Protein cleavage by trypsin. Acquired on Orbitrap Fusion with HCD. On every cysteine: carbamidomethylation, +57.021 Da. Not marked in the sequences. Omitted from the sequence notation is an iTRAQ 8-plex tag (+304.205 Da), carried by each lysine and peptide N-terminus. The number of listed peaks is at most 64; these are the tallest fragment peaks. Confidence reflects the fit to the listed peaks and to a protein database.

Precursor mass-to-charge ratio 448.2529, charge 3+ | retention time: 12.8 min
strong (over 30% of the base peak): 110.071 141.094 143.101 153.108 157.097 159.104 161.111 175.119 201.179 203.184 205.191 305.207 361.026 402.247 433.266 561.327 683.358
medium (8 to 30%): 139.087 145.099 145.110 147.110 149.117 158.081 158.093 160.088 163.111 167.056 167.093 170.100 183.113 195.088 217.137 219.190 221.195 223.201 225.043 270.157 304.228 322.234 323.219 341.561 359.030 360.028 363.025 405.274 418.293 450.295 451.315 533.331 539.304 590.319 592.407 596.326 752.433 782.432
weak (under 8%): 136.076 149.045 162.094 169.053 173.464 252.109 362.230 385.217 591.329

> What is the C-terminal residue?
Arginine, symbol R.

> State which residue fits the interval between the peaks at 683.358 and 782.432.
The match is valine (V): gap 99.074, residue mass 99.068.

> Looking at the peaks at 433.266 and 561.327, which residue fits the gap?
The gap comes to 128.061. The residue that fits is glutamine (Q), residue mass 128.059.

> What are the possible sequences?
{"QQVSGHGGLR": "99%"}

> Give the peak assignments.
| m/z | ion |
|---|---|
| 433.27 | b1 |
| 110.07 | immonium H |
| 683.36 | y7 |
| 175.12 | y1 |
| 402.25 | y4 |
| 561.33 | b2 |
| 596.33 | y6 |
| 270.16 | y5^2 |
| 782.43 | y8 |
| 539.30 | y5 |
| 405.27 | a1 |
| 158.09 | y1-NH3 |
| 533.33 | a2 |
| 252.11 | internal GHG |
| 385.22 | y4-NH3 |

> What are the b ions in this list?
b1 and b2.

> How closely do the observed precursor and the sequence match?
Computed m/z 448.2546, giving -3.8 ppm error.

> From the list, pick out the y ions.
y1, y4, y5, y6, y7 and y8.